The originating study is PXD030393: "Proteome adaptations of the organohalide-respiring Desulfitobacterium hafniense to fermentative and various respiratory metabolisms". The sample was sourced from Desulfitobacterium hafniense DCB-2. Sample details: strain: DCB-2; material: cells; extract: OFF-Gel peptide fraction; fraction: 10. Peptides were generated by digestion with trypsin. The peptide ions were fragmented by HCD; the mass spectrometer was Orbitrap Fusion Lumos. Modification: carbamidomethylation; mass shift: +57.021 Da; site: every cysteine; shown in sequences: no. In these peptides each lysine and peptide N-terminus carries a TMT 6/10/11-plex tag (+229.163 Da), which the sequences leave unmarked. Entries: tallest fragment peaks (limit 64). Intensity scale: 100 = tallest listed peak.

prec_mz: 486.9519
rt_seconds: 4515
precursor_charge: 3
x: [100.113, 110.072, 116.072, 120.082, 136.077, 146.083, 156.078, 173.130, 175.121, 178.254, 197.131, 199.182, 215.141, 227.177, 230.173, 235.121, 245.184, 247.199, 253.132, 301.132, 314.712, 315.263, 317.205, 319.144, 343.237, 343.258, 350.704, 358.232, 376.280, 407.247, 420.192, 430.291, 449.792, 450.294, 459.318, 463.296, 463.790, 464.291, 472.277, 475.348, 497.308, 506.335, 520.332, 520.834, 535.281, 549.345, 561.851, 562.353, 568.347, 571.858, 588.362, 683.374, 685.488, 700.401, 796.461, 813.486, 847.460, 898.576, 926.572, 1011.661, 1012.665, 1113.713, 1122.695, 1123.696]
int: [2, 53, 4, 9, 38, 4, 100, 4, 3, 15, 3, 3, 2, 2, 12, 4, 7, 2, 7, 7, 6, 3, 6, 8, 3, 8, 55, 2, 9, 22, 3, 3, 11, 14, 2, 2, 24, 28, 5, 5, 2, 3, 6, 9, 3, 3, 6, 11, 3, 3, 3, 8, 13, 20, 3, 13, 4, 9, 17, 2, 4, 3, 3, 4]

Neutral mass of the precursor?
The neutral mass is 1457.834 Da, from (m/z − 1.00728) × 3.

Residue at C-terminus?
Histidine [H].

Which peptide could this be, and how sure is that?
1. RAGADLIITYH, near certain, 99%

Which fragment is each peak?
y1 at 156.078; y2 at 319.144; y3 at 420.192; b5 at 700.401; b5^2+ at 350.704; b6 at 813.486; b6^2+ at 407.247; b7 at 926.572; b7^2+ at 463.790; b8^2+ at 520.332; y2-18 at 301.132; b3-17 at 497.308; b4-17 at 568.347; b5-17 at 683.374; b6-17 at 796.461; b9-18 at 1122.695; b9-18^2+ at 561.851; a7 at 898.576; internal IT-18 at 197.131; internal LI-28 at 199.182; internal IT at 215.141; internal LI at 227.177; imm H at 110.072; imm Y at 136.077; cleaved tag at 230.173; b7^2+ isotope at 464.291; b9-18 isotope at 1123.696

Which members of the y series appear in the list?
y1, y2 and y3.